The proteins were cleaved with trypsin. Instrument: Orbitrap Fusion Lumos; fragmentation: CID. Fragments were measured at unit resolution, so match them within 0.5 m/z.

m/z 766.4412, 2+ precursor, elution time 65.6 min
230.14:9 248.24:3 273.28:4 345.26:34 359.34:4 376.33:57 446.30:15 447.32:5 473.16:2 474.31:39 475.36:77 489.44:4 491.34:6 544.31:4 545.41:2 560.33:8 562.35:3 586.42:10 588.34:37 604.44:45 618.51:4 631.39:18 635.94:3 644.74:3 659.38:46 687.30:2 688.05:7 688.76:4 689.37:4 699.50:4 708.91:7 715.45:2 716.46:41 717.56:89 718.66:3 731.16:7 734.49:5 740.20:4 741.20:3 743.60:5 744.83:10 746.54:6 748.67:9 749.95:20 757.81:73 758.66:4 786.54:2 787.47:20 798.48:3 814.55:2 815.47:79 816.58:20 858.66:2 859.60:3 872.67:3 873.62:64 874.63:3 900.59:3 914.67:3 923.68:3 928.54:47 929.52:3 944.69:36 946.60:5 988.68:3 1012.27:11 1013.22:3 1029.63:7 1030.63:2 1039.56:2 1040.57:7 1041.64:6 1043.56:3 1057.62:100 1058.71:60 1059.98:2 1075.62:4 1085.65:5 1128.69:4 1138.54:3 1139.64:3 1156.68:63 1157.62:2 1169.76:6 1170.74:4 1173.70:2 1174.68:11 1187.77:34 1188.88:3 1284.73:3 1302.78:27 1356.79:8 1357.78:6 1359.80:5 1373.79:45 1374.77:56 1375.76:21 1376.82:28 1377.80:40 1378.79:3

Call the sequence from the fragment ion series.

Neutral mass 1530.868 Da (precursor m/z 766.4412, 2+).

Beginning at water plus a proton (19.018), read the y ions from the C-terminus:
y1 376.33: +357.31 = K(+229.16)
y2 475.36: +99.03 = V
y3 604.44: +129.08 = E
y4 717.56: +113.12 = L/I
y5 816.58: +99.02 = V
y6 873.62: +57.04 = G
y7 944.69: +71.07 = A
y8 1058.71: +114.02 = N
y9 1187.77: +129.06 = E
From the last y ion up to MH+: 344.11 = D with the terminal +229.16

For the b series, read from the N-terminus and start from a proton (1.007):
b1 345.26: +344.25 = D with the terminal +229.16
b2 474.31: +129.05 = E
b3 588.34: +114.03 = N
b4 659.38: +71.04 = A
b5 716.46: +57.08 = G
b6 815.47: +99.01 = V
b7 928.54: +113.07 = L/I
b8 1057.62: +129.08 = E
b9 1156.68: +99.06 = V
Last b -> MH+ - H2O (whole peptide): 357.18 = K(+229.16)

Calculated mass 1530.866 Da; matched peptide [TMT6plex]-DENAGVLEVK[TMT6plex]. The ladders do not distinguish L from I.

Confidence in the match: very strong, 99%
Assigned peaks: 345.26 b1 | 359.34 y1-NH3 | 376.33 y1 | 446.30 a2 | 474.31 b2 | 475.36 y2 | 560.33 a3 | 586.42 y3-H2O | 588.34 b3 | 604.44 y3 | 631.39 a4 | 659.38 b4 | 716.46 b5 | 717.56 y4 | 718.66 y4 isotope | 757.81 precursor-H2O 2+ | 787.47 a6 | 798.48 b6-NH3 | 815.47 b6 | 816.58 y5 | 873.62 y6 | 874.63 y6 isotope | 900.59 a7 | 928.54 b7 | 929.52 b7 isotope | 944.69 y7 | 1029.63 a8 | 1039.56 b8-H2O | 1040.57 b8-NH3 | 1057.62 b8 | 1058.71 y8 | 1128.69 a9 | 1156.68 b9 | 1157.62 b9 isotope | 1169.76 y9-H2O | 1187.77 y9 | 1188.88 y9 isotope